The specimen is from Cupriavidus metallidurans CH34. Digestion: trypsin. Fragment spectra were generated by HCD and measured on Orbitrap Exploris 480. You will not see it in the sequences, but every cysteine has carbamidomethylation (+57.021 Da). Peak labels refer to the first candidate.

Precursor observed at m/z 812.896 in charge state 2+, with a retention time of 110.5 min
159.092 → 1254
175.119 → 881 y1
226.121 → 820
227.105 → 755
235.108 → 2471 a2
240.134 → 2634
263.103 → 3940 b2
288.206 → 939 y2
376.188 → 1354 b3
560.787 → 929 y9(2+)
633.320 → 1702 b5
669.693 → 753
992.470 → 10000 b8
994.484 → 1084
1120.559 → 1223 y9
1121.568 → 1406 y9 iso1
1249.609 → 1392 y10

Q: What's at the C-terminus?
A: Arginine (R)

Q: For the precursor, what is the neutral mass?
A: 1623.777 Da, i.e. (m/z − 1.00728) × 2.

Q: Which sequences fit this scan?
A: DFIEKPFDESELR
Reliability: near certain, 99%

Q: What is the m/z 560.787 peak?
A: That's y9(2+) at m/z 560.787, in other words the last 9 residues (KPFDESELR), charge 2+.

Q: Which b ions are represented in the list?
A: b2, b3, b5 and b8.